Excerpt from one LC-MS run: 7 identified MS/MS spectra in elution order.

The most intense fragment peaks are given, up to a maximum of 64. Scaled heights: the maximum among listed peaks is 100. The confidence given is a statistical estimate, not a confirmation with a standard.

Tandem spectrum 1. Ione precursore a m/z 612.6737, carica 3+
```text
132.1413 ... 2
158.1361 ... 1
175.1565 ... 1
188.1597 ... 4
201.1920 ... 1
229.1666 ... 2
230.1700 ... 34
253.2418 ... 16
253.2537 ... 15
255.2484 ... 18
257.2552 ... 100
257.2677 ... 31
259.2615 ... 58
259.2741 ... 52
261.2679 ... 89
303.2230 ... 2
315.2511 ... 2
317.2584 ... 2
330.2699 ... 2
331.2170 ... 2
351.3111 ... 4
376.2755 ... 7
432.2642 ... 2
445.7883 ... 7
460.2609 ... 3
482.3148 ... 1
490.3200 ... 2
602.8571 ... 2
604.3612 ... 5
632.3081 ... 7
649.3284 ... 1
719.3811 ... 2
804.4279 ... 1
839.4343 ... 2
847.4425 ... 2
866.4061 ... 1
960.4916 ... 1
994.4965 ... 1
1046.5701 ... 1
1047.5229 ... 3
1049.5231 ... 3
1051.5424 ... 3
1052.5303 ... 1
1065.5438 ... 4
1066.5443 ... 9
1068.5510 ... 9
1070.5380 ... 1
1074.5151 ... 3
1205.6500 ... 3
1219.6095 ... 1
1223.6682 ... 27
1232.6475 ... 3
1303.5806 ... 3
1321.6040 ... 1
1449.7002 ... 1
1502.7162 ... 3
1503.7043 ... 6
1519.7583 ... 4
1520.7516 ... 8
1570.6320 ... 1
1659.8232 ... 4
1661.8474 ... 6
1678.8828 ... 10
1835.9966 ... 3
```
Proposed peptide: [TMT6plex]-TEGDK[TMT6plex]QDNNK[TMT6plex]
Est. probability: 0.90
Fragment annotation:
230.1700 → intact tag
303.2230 → a1
331.2170 → b1
376.2755 → y1
432.2642 → a2
460.2609 → b2
490.3200 → y2
602.8571 → y6(2+)
604.3612 → y3
632.3081 → b4
719.3811 → y4
847.4425 → y5
1232.6475 → b7
1835.9966 → parent

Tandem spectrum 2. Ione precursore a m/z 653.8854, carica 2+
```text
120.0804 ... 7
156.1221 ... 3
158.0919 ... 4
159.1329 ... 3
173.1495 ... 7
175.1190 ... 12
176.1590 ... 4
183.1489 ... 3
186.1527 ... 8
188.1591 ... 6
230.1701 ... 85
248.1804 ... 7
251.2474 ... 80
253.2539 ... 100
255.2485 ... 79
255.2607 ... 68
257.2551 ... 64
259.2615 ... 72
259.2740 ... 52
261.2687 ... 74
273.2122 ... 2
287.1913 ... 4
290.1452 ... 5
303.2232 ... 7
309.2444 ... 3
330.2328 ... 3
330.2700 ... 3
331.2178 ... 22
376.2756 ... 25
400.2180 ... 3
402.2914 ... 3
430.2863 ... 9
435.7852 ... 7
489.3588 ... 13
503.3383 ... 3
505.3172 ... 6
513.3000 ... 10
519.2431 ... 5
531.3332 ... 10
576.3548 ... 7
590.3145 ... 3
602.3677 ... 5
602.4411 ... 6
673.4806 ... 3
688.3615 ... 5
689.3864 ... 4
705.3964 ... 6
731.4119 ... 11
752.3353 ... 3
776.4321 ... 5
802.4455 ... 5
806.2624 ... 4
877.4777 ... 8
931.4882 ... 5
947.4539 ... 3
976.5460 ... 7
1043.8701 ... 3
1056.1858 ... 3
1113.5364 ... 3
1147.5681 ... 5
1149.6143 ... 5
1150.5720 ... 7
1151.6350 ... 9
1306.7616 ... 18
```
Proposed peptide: [TMT6plex]-TVTAEAEK[TMT6plex]
Est. probability: 0.90
Fragment annotation:
230.1701 → intact tag
303.2232 → a1
331.2178 → b1
376.2756 → y1
402.2914 → a2
430.2863 → b2
503.3383 → a3
505.3172 → y2
531.3332 → b3
576.3548 → y3
602.3677 → b4
688.3615 → y4-NH3
705.3964 → y4
731.4119 → b5
776.4321 → y5
802.4455 → b6
877.4777 → y6
931.4882 → b7
976.5460 → y7
1306.7616 → parent

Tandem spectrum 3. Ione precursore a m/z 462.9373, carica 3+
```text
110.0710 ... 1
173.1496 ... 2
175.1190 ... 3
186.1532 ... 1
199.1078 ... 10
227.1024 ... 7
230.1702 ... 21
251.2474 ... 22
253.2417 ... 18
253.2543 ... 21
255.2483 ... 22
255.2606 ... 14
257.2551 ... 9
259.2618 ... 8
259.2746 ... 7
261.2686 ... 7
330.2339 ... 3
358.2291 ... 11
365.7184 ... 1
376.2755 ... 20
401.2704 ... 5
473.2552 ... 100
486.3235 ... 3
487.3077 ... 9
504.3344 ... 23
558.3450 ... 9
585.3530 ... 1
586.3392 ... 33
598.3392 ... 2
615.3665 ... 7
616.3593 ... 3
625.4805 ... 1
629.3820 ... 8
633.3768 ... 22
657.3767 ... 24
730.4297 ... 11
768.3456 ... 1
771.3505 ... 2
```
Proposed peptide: [TMT6plex]-QDLAPEQK[TMT6plex]
Est. probability: 0.99
Fragment annotation:
199.1078 → int. PE-CO
227.1024 → int. PE
230.1702 → intact tag
330.2339 → a1
358.2291 → b1
365.7184 → y4(2+)
376.2755 → y1
473.2552 → b2
486.3235 → y2-H2O
487.3077 → y2-NH3
504.3344 → y2
558.3450 → a3
586.3392 → b3
615.3665 → y3-H2O
629.3820 → a4
633.3768 → y3
657.3767 → b4
730.4297 → y4

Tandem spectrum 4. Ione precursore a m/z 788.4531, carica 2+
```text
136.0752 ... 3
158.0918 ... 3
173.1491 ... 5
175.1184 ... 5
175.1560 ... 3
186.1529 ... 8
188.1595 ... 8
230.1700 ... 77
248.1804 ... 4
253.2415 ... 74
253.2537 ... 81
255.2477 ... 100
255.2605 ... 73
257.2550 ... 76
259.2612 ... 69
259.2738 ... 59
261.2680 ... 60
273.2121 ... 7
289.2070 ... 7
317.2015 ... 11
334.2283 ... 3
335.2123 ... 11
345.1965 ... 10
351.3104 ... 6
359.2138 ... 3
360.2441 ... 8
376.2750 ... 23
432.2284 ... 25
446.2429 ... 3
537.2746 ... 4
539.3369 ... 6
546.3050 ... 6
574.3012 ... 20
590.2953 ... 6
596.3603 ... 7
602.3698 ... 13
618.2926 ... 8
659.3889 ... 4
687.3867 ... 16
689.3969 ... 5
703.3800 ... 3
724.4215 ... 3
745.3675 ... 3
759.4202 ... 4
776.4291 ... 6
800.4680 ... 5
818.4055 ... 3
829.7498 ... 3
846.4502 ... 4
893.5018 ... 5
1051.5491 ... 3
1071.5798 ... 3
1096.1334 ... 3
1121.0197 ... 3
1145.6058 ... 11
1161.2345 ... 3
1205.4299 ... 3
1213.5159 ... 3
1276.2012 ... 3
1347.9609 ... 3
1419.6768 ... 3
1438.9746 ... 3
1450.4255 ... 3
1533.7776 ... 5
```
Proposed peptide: [TMT6plex]-DTQLISSPEK[TMT6plex]
Est. probability: 0.90
Fragment annotation:
230.1700 → intact tag
317.2015 → a1
345.1965 → b1
376.2750 → y1
446.2429 → b2
546.3050 → a3
574.3012 → b3
602.3698 → y3
659.3889 → a4
687.3867 → b4
689.3969 → y4
776.4291 → y5
800.4680 → b5
1071.5798 → b8

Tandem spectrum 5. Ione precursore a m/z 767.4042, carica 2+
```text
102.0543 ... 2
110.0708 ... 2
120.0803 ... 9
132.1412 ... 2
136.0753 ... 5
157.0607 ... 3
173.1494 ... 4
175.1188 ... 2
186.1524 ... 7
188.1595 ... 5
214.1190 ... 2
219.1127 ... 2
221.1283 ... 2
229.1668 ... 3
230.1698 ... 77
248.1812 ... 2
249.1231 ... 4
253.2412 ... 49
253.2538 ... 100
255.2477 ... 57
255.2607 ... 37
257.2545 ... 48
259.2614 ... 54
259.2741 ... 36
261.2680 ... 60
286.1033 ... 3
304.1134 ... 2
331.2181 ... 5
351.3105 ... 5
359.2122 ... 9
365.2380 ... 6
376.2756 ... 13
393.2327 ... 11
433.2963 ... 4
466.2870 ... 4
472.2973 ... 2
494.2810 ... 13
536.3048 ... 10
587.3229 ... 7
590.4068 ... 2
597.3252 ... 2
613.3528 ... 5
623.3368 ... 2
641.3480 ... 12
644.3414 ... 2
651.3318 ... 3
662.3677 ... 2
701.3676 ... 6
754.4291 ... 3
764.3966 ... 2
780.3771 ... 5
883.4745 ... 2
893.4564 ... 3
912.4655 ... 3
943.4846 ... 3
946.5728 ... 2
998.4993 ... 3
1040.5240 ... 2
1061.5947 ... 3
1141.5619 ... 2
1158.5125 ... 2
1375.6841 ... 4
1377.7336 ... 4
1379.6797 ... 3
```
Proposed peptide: [TMT6plex]-YTFIEDC[Carbamidomethyl]K[TMT6plex]
Est. probability: 0.99
Fragment annotation:
102.0543 → imm(E)
120.0803 → imm(F)
136.0753 → imm(Y)
230.1698 → intact tag
365.2380 → a1
376.2756 → y1
393.2327 → b1
466.2870 → a2
494.2810 → b2
536.3048 → y2
613.3528 → a3
623.3368 → b3-H2O
641.3480 → b3
651.3318 → y3
754.4291 → b4
780.3771 → y4
883.4745 → b5
893.4564 → y5
998.4993 → b6
1040.5240 → y6

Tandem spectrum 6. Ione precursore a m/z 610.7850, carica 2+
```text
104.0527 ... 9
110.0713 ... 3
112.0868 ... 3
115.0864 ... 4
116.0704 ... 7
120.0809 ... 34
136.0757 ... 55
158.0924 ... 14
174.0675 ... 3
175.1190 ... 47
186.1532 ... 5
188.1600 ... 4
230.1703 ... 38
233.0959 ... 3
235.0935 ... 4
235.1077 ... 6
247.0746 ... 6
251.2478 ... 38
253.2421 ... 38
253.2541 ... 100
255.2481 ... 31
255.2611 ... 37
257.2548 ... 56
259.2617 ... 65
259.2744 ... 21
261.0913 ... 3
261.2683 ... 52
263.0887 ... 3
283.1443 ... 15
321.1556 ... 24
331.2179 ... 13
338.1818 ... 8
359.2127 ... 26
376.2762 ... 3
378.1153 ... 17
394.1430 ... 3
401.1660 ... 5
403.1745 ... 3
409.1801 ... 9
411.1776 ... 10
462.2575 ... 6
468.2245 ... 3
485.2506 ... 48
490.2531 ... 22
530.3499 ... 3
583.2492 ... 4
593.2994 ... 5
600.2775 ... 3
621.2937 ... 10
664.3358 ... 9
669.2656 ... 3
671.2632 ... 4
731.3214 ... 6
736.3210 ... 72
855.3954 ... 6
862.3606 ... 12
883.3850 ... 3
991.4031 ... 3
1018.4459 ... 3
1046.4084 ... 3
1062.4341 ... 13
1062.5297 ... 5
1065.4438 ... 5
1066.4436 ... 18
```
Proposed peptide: [TMT6plex]-EMMDFYR
Est. probability: 0.99
Fragment annotation:
104.0527 → imm(M)
112.0868 → imm(R-NH3)
120.0809 → imm(F)
136.0757 → imm(Y)
158.0924 → y1-NH3
175.1190 → y1
230.1703 → intact tag
321.1556 → y2-NH3
331.2179 → a1
338.1818 → y2
359.2127 → b1
378.1153 → int. MMD
394.1430 → int. MDF
462.2575 → a2
468.2245 → y3-NH3
485.2506 → y3
490.2531 → b2
583.2492 → y4-NH3
593.2994 → a3
600.2775 → y4
621.2937 → b3
731.3214 → y5
736.3210 → b4
855.3954 → a5
862.3606 → y6
883.3850 → b5

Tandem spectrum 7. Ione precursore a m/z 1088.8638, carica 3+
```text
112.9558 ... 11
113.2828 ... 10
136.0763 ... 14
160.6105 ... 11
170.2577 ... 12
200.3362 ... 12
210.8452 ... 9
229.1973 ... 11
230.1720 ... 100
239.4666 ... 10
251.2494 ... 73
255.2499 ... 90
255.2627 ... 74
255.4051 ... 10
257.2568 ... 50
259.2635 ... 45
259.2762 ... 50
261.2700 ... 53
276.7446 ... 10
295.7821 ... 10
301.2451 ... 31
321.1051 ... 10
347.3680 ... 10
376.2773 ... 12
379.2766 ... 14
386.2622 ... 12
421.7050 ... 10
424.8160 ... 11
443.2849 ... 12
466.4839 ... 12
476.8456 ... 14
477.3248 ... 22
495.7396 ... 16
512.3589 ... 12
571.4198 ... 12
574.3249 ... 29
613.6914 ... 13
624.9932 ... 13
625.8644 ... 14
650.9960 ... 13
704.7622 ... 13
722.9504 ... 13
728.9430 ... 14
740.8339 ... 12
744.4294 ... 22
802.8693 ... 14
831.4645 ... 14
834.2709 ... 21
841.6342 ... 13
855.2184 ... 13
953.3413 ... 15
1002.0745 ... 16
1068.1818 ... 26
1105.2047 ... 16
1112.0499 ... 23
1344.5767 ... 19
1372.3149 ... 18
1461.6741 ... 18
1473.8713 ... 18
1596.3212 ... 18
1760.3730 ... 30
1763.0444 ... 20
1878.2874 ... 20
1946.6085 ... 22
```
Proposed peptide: [TMT6plex]-VGGMLGSYDNEQYDDMIDRDGQVTK[TMT6plex]
Est. probability: 0.90
Fragment annotation:
136.0763 → imm(Y)
230.1720 → intact tag
301.2451 → a1
376.2773 → y1
386.2622 → b2
443.2849 → b3
477.3248 → y2
574.3249 → b4
744.4294 → b6
831.4645 → b7

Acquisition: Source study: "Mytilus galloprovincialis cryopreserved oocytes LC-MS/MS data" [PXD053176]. Organism: Mytilus galloprovincialis. Recorded for this sample: material: oocytes; multiplexed conditions: seawater control, DMSO 1.5 M, ethylene glycol 1.5 M, each cryoprotectant with flash freezing or monitored slow freezing; fraction: 3. The proteins were cleaved with trypsin. Spectra were acquired on LTQ Orbitrap Elite.